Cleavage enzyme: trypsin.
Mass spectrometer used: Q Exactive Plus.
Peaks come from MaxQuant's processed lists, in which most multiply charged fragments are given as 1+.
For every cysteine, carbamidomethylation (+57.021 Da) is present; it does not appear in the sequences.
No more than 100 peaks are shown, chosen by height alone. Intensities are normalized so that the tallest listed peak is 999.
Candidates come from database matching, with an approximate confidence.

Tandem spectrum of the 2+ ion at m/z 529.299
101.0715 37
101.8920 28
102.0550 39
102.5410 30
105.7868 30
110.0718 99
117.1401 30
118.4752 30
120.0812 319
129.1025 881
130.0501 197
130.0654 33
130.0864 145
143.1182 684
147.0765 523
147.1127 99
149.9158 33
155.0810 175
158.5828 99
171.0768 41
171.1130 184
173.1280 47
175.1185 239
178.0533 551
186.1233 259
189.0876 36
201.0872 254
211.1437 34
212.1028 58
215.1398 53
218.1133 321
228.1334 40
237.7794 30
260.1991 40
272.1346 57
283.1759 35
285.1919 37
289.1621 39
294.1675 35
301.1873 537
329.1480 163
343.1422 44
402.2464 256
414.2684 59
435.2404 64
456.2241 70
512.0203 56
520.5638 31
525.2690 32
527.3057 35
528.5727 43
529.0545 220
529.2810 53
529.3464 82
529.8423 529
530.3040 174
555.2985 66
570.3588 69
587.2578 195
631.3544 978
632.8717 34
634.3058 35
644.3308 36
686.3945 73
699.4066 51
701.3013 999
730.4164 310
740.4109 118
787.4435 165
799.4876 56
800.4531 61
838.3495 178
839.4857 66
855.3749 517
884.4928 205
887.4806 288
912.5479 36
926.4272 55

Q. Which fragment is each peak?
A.
147.1127 → y1
301.1873 → y3
414.2684 → y4
570.3588 → y6
699.4066 → y7
800.4531 → y8
887.4806 → y9
171.1130 → b2
644.3308 → b7
129.1025 → y1-H2O
130.0864 → y1-NH3
186.1233 → y2-H2O
283.1759 → y3-H2O
435.2404 → y9-H2O++
143.1182 → a2
102.0550 → E immonium

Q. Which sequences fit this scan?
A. GISTEGVLPGK, probability 99%

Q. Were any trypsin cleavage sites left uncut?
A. No.

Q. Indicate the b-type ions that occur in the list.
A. b2 and b7.

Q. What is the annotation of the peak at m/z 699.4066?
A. The signal at m/z 699.4066 is annotated y7: the last 7 residues (EGVLPGK), charge 1+.